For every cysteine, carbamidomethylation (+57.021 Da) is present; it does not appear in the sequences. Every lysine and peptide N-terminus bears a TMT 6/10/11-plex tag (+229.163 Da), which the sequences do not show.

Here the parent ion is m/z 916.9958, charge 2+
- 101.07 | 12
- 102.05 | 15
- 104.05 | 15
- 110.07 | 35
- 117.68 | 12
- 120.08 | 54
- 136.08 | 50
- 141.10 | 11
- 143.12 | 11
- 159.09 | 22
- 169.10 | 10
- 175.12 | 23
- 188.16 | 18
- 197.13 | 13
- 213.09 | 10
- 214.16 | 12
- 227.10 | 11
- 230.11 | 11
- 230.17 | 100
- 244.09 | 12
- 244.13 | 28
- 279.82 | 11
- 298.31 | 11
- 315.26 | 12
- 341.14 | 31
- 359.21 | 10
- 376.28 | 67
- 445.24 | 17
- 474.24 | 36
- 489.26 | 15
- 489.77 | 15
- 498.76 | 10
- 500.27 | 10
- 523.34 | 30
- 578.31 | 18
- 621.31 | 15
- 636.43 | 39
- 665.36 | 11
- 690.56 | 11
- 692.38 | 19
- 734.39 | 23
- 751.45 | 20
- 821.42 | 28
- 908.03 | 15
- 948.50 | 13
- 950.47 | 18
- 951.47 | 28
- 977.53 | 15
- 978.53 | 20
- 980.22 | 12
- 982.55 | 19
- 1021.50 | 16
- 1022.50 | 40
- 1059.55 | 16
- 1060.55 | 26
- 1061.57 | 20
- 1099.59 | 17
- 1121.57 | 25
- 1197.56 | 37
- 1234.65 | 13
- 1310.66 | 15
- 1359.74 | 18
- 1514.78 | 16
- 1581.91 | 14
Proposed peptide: EDFLSNFDIFK
How sure: 99%
Could also be: -
Modifications: only the fixed ones; Molecular formula: C81[13C]8H131N15[15N]2O24; Mass error: +0.5 ppm; Share of listed intensity explained: 38%; Backbone bonds with an ion: 9 of 10; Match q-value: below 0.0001; Protein match: Sodium-coupled monocarboxylate transporter 1 (SLC5A8, A0ABI7Y6W7); Protein positions: 559-569; Precursor neutral mass: 1831.977 Da; Stretches of unproven order: N6-F7
Peaks accounted for:
376.28	y1+ +K
523.34	y2+ +F
636.43	y3+ +I
751.45	y4+ +D
1099.59	y7+ +SNF
1359.74	y9+ +FL
359.21	b1+ +E
474.24	b2+ +D
621.31	b3+ +F
734.39	b4+ +L
821.42	b5+ +S
1197.56	b8+ +NFD
102.05	imm(E)
120.08	imm(F)
230.17	tag ion

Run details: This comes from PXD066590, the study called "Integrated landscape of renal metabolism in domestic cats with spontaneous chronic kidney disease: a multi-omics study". The sample analysed here came from Felis catus. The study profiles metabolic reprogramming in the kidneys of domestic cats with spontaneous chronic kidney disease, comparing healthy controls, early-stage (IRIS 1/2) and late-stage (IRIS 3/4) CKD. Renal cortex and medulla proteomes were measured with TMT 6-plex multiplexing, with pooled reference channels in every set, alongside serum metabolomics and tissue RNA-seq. Sample details: material: kidney cortex. The proteins had been digested by trypsin. The mass spectrometer was Orbitrap Fusion Lumos.